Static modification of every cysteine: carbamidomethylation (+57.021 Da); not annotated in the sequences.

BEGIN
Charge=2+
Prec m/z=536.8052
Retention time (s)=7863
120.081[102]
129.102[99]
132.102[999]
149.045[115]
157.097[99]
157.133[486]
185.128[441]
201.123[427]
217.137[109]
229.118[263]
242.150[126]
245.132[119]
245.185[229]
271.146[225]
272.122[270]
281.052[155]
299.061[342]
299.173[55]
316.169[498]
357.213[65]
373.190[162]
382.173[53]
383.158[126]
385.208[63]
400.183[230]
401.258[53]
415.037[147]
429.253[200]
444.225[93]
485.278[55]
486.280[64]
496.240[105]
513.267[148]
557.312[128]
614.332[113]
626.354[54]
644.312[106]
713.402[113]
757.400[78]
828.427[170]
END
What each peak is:
mz,ion
132.102,y(1)
245.185,y(2)
185.128,b(2)
316.169,b(3)
429.253,b(4)
557.312,b(5)
614.332,b(6)
713.402,b(7)
828.427,b(8)
626.354,y(6)-H2O
157.133,a(2)
401.258,a(4)
129.102,internal GV-CO
157.097,internal GV
201.123,internal DL-CO
217.137,internal LM-CO
229.118,internal DL
242.150,internal LQ
245.132,internal LM
272.122,internal GVD
299.173,internal LQG
373.190,internal MLQ
385.208,internal GVDL
400.183,internal QGVD
Candidate: ALMLQGVDLL, very high, 99%
Formula: C48H85N11O14S | Calculated mass: 1071.5998 Da | Error: -3.7 ppm | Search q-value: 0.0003 | Precursor neutral mass: 1071.596 Da

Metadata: This one is from Cricetulus griseus. Sample conditions: strain: CHO-K1 (monoclonal antibody producing); material: cells; medium: SFM-II; treatment: 37 °C (no shift). Protease used: trypsin. Acquisition: HCD on Orbitrap Eclipse.